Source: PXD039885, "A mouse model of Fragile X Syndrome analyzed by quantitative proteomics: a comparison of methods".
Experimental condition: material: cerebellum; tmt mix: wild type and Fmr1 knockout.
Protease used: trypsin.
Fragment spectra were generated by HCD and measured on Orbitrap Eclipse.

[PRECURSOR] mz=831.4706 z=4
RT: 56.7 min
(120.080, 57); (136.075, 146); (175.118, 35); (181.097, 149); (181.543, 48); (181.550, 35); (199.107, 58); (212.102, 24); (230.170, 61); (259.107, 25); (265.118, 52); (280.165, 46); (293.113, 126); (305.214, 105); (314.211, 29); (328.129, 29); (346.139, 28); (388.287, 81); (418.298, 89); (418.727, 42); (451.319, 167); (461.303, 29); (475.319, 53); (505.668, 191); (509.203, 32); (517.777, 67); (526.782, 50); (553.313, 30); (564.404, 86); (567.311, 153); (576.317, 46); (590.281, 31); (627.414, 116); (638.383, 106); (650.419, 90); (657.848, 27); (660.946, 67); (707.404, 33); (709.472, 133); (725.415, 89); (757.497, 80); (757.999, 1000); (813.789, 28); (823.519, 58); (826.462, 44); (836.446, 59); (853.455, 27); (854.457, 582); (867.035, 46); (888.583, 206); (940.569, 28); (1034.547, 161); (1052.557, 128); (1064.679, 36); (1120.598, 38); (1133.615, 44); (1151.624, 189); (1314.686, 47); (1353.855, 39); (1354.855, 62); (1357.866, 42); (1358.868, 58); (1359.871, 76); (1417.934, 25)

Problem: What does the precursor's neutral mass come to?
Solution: Applying (m/z − 1.00728) × 4 yields 3321.853 Da.

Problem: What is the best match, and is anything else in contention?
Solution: (tmtpro)-LGYSEPTVYEFSMPPK(tmtpro)PNIIK(tmtpro) (prob. 99%)

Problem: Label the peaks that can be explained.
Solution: 120.08 = imm(F) | 136.08 = imm(Y) | 181.10 = int(PT-H2O) | 199.11 = int(PT) | 212.10 = int(PN) | 265.12 = int(YE-CO) | 293.11 = int(YE) | 305.21 = tag ion | 418.30 = b1 | 451.32 = y1 | 475.32 = b2 | 505.67 = y8(3+) | 564.40 = y2 | 590.28 = int(PTVYE) | 627.41 = int(PPK(tmtpro)) | 638.38 = b3 | 660.95 = y6(2+) | 707.40 = b4-H2O | 709.47 = y7(2+) | 725.42 = b4 | 758.00 = y8(2+) | 823.52 = y9(2+) | 826.46 = a5 | 836.45 = b5-H2O | 854.46 = b5 | 867.04 = y10(2+) | 888.58 = y5 | 940.57 = y11(2+) | 1034.55 = b7-H2O | 1052.56 = b7 | 1133.62 = b8-H2O | 1151.62 = b8 | 1314.69 = b9 | 1417.93 = y7

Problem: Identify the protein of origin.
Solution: Neural cell adhesion molecule 2 (Ncam2, O35136), residues 672 to 692.

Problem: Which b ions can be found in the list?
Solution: b1, b2, b3, b4, b5, b7, b8 and b9.

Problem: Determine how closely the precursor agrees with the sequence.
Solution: By calculation the m/z is 831.4699, which means an error of +0.9 ppm.

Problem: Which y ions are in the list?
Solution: y1, y2, y5, y6, y7, y8, y9, y10 and y11.